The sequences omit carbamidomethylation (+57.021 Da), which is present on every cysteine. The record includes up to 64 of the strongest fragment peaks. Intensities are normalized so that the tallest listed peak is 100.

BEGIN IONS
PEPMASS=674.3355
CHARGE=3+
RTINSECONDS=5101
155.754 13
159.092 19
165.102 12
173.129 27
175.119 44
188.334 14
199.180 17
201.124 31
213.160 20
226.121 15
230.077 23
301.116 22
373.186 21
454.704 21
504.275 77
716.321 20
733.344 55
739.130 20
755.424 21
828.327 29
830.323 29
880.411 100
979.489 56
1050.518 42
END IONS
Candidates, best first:
1. VWSLEENLAVFNDSLER (prob. 90%)
Modified residues: none; Theoretical neutral mass: 2019.9902 Da; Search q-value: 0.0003; Species: Madurella mycetomatis; Measured neutral mass: 2019.985 Da
Marked peaks: imm W = 159.092, internal-SL-28 = 173.129, y1 = 175.119, internal-SL = 201.124, internal-ND = 230.077, b3 = 373.186, y4 = 504.275, y6-17 = 716.321, y6 = 733.344, y7 = 880.411, y8 = 979.489, y9 = 1050.518

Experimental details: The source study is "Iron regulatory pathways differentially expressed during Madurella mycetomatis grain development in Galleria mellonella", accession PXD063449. The sample derives from Madurella mycetomatis. Experimental condition: strain: MM55; material: mycelia; treatment: iron limitation; time: 7 days; medium: iron-deplete yeast nitrogen base with glucose and glutamine, pH 6.5; extract: SDS lysate, FASP tryptic digest. Protease for the digest: trypsin. MS/MS on Q Exactive, fragmentation by HCD.